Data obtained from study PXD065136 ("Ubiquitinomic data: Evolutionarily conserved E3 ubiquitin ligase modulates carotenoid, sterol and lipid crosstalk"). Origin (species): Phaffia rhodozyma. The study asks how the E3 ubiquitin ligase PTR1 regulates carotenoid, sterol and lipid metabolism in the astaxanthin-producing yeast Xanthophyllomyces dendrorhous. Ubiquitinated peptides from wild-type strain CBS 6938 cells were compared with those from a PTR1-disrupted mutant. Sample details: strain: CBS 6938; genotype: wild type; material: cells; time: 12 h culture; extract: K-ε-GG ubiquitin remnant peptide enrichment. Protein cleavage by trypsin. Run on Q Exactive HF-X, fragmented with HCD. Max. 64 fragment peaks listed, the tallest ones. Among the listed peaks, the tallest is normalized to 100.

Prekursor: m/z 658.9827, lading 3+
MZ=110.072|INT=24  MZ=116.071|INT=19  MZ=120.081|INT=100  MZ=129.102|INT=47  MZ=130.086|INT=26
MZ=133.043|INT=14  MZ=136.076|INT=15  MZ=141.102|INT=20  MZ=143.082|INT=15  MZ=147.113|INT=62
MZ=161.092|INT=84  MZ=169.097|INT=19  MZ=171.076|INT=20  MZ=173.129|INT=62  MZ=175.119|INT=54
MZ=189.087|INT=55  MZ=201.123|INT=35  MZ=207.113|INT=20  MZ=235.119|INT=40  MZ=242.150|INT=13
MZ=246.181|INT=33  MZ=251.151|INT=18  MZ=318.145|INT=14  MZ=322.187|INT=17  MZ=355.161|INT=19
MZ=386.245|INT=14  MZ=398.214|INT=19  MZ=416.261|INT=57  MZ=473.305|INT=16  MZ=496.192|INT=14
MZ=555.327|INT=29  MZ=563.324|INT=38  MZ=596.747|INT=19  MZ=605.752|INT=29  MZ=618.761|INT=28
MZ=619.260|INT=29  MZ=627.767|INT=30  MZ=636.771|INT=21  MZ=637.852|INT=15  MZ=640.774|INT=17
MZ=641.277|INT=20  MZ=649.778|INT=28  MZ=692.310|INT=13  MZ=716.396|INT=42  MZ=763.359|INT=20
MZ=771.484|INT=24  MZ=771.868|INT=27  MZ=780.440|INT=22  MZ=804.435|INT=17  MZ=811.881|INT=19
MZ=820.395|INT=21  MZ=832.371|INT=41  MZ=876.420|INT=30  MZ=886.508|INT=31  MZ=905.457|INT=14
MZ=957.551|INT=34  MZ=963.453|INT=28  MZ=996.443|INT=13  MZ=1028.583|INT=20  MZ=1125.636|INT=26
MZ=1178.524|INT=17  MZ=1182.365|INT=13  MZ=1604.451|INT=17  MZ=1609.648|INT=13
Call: TSFPHLNTNSC[Carbamidomethyl]NENLVK (prob. 99%)
Formula: C83H131N25O29S
Calculated monoisotopic mass: 1973.9265 Da
Error: -0.1 ppm
Source protein: RNA helicase (A0A0F7SW81)
Organism: Phaffia rhodozyma
Neutral mass: 1973.926 Da
Residues whose order the peaks leave open: T1-S2, H5-N9, N12-E13, N14-L15
Assignments:
  147.113 y1+
  246.181 y2+
  473.305 y4+
  716.396 y6+
  876.420 y7+
  963.453 y8+
  771.868 y13++
  820.395 y14++
  189.087 b2+
  129.102 y1-H2O+
  130.086 y1-NH3+
  763.359 y13-NH3++
  811.881 y14-NH3++
  171.076 b2-H2O+
  318.145 b3-H2O+
  161.092 a2+
  110.072 imm. H
  120.081 imm. F
  133.043 imm. C(cam)